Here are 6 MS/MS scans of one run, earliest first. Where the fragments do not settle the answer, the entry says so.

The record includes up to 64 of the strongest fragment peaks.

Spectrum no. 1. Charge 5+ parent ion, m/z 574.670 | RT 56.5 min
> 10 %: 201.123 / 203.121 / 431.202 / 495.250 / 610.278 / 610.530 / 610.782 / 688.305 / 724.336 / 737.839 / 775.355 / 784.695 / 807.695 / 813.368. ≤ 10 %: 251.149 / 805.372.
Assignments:
813.368 → y23^3
201.123 → b2
431.202 → y8^2
495.250 → y9^2
775.355 → y14^2
724.336 → y7
Rank 1: SLMVSADNAHGVHPNYADKHDGNHGPK isolated at M+1
Conf.: 60%
Also possible: -

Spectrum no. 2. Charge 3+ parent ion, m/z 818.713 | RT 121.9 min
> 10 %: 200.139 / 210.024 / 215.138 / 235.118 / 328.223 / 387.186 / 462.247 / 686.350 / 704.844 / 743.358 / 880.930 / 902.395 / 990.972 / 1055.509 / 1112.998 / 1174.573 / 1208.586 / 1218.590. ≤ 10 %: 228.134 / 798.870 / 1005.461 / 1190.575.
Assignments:
990.972 → y18^2
880.930 → y16^2
200.139 → a3
743.358 → y14^2
1055.509 → y19^2
686.350 → y7
1112.998 → y20^2
228.134 → b3
798.870 → y15-NH3^2
Rank 1: GAVDEGYFQYQGSLNHGASPQAR isolated at M+2
Conf.: 90%
Also possible: -
Modifications: none; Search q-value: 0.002

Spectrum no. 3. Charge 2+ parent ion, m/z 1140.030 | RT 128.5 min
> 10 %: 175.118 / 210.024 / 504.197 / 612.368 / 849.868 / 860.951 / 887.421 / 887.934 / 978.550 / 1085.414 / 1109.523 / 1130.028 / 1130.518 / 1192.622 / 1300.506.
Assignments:
1130.518 → prec-NH3^2
978.550 → y8
887.421 → y15^2
504.197 → b5
175.118 → y1
1192.622 → y10
1085.414 → b10
1130.028 → prec-H2O^2
Rank 1: GGHHDFTSMDVDRYVGSQLR isolated at M+2
Conf.: 60%
Also possible: -

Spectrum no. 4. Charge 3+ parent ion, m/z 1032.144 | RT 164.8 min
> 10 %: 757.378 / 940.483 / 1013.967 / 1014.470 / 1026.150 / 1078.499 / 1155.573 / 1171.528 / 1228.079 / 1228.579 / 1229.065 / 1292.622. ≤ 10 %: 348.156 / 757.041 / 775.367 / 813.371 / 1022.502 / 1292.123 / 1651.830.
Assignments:
1171.528 → y19^2
1228.579 → y20^2 iso1
1014.470 → y17^2 iso1
1228.079 → y20^2
1013.967 → y17^2
1026.150 → prec-NH3^3
1292.622 → y21^2 iso1
1078.499 → y18^2
813.371 → y13^2
348.156 → b3
1292.123 → y21^2
Rank 1: EFAYQIWESEGKPVGEEERHWEMAR isolated at M+1
Conf.: 90%
Also possible: -
Modifications: none; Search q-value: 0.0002

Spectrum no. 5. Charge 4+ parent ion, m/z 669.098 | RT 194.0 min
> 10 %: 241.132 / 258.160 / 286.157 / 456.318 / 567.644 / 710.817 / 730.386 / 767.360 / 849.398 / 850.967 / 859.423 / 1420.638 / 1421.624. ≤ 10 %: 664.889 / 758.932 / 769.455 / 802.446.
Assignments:
850.967 → y16^2
567.644 → y16^3
758.932 → y14^2
802.446 → y15^2
664.889 → y12^2
Rank 1: LDWC(+57.02)IVGEPSSTTLLGDVVKN(+0.98)GRR
Conf.: 50%
Also possible: -

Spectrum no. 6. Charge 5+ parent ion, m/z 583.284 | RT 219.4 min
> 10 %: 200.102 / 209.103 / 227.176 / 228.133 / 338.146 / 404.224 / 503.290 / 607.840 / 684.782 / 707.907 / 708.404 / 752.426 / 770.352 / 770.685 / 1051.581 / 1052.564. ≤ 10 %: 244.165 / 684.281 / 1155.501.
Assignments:
404.224 → y3
770.685 → b20^3 iso1
503.290 → y4
209.103 → b2
708.404 → y12^2 iso1
770.352 → b20^3
707.907 → y12^2
684.782 → b12^2 iso1
607.840 → y10^2
338.146 → b3
684.281 → b12^2
Rank 1: AHEEMGFHQGWGESLDRLVEVVTQR isolated at M+2
Conf.: 85%
Also possible: -
Modifications: none; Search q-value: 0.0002

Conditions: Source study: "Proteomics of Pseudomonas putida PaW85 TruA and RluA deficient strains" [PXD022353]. The biological material was derived from Pseudomonas putida KT2440. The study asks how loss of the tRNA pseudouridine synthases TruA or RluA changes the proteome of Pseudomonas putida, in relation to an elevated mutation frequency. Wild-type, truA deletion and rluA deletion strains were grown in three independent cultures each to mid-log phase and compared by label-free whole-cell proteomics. Conditions of this sample: strain: PaW85 (KT2440 isogenic); material: whole cells; genotype: wild type; medium: M9 glucose + casamino acids; time: mid-log phase. The peptides result from digestion with trypsin. The mass spectrometer used for acquisition was LTQ Orbitrap XL.